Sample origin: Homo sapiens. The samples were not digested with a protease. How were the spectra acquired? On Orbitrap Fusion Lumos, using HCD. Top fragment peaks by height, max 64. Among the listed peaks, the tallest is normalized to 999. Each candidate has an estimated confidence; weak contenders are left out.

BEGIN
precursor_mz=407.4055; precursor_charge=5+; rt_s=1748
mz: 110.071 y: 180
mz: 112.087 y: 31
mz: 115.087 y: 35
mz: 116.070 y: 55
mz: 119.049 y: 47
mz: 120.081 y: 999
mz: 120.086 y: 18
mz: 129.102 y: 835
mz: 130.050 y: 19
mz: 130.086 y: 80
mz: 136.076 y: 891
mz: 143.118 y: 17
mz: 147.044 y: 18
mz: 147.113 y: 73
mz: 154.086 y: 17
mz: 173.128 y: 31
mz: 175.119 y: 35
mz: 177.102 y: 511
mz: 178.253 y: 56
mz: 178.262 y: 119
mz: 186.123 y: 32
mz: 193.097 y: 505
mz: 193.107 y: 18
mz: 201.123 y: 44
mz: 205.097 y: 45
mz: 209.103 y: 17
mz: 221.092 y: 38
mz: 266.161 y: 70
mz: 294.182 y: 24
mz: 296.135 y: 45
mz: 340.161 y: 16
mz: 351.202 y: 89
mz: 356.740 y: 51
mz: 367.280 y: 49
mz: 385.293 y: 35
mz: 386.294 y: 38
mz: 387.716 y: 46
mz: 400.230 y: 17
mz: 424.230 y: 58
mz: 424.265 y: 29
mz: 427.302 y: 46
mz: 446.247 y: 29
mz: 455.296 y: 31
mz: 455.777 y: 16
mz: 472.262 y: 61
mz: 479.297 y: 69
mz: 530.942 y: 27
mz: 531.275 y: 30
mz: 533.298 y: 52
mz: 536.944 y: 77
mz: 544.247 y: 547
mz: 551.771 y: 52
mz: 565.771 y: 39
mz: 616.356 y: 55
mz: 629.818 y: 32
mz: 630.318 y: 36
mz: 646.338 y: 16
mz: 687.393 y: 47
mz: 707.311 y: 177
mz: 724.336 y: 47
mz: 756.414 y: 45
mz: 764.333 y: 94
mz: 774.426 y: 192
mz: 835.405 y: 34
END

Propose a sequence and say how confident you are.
{"GFGYGGRASDYKSAHKGFK": "99%"}

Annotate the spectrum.
110.071: imm(H) | 112.087: imm(R-17) | 120.081: imm(F) | 129.102: y1-18 | 130.086: y1-17 | 136.076: imm(Y) | 147.113: y1 | 177.102: a2 | 186.123: internal KG | 193.097: internal GY-28 | 205.097: b2 | 209.103: internal AH | 221.092: internal GY | 266.161: internal HK | 294.182: y2 | 296.135: internal SAH | 351.202: y3 | 387.716: y7(2+) | 424.230: internal KSAH | 479.297: y4 | 533.298: y9(2+) | 536.944: y15(3+) | 616.356: y5 | 687.393: y6 | 756.414: y7-18 | 774.426: y7